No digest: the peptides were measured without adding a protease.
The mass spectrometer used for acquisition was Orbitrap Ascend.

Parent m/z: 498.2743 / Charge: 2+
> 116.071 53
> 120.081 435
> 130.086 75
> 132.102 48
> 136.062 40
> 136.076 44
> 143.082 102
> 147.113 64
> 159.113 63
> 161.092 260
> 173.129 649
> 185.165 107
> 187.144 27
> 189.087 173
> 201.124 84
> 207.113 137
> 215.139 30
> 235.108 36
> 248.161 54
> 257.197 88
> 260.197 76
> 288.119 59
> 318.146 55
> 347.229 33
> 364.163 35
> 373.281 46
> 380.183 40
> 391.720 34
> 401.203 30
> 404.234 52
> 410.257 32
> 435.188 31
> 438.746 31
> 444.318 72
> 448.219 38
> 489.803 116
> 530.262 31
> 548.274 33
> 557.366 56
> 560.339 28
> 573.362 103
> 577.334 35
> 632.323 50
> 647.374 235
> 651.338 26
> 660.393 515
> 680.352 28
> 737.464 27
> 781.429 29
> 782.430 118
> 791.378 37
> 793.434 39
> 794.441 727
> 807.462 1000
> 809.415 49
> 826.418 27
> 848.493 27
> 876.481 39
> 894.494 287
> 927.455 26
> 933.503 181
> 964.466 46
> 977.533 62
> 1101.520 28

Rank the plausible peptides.
TSFSEALLK (very strong, 99%)

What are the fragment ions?
120.081 Imm-F
130.086 y1-NH3
147.113 y1
161.092 a2
189.087 b2
207.113 int(SF-CO)
235.108 int(SF)
260.197 y2
288.119 int(SEA)
318.146 b3-H2O
373.281 y3
401.203 int(SEAL)
404.234 y7++
435.188 int(FSEA)
438.746 y8-H2O++
444.318 y4
573.362 y5
660.393 y6
807.462 y7
876.481 y8-H2O
894.494 y8

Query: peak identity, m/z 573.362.
Assignment for m/z 573.362: y5, i.e. the last 5 residues (EALLK), charge 1+.

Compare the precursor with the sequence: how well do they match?
The calculated m/z is 498.2740, so the error is +0.5 ppm.

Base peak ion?
Peak at m/z 807.462, assigned y7: the last 7 residues (FSEALLK), charge 1+.